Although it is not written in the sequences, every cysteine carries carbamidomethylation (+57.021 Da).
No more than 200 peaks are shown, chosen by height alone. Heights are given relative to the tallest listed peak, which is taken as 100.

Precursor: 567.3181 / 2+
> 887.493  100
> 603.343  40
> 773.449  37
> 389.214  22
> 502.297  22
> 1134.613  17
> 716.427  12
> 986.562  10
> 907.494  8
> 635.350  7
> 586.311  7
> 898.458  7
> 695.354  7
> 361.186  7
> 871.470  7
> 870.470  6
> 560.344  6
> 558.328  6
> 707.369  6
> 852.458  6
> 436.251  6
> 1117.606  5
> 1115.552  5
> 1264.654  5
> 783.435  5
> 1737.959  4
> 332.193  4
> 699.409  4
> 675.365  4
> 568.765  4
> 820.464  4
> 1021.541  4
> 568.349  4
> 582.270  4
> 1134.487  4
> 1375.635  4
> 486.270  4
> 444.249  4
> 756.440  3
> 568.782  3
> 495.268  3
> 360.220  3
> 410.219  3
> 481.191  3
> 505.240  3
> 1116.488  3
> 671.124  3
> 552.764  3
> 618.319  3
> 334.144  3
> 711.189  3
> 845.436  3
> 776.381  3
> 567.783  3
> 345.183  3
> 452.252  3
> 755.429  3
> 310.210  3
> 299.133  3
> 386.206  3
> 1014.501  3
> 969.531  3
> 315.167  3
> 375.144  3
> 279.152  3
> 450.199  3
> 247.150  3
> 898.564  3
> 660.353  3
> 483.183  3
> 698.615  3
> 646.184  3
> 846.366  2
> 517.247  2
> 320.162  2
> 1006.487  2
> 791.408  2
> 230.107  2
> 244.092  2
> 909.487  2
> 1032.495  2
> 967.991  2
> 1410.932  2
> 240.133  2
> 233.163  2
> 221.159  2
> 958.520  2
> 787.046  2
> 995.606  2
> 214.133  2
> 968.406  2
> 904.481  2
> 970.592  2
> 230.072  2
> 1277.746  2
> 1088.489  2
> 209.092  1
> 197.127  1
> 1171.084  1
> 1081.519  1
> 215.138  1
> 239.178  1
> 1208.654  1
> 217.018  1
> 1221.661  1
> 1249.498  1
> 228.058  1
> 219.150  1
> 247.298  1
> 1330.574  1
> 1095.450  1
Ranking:
* FVNGLTLGGQK - 99%
Chemical formula: C51H84N14O15; Mass error: -2.1 ppm; Explained intensity: 48%; Backbone bonds with an ion: 8 of 10; Protein: Profilin-1 (Pfn1, P62962); Residues: 60-70; Species: Mus musculus; Precursor neutral mass: 1132.622 Da; Stretches of unproven order: G9-K11
Fragment annotation: 887.493 = y9; 603.343 = y6; 773.449 = y8; 389.214 = y4; 502.297 = y5; 716.427 = y7; 986.562 = y10; 361.186 = b3; 871.470 = y9-17 13C; 870.470 = y9-17; 332.193 = y3; 444.249 = y9^2; 315.167 = y3-17; 197.127 = internal-LT-18; 215.138 = internal-LT; 219.150 = a2

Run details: In terms of species, the sample is from Mus musculus. Proximity-biotinylated lysates (1 mg) digested with LysC/trypsin; biotinylated peptides enriched with anti-biotin antibody beads; C18 Stage tips; nanoElute C18 90 min gradient; timsTOF Pro positive mode PASEF. Sample details: treatment: proximity-dependent biotinylation of Lima1 interactors; extract: anti-biotin antibody enrichment of biotinylated peptides. The protease used was trypsin. Source instrument: timsTOF Pro. Processing: isotope clusters collapsed and converted to charge 1; other peaks left as measured.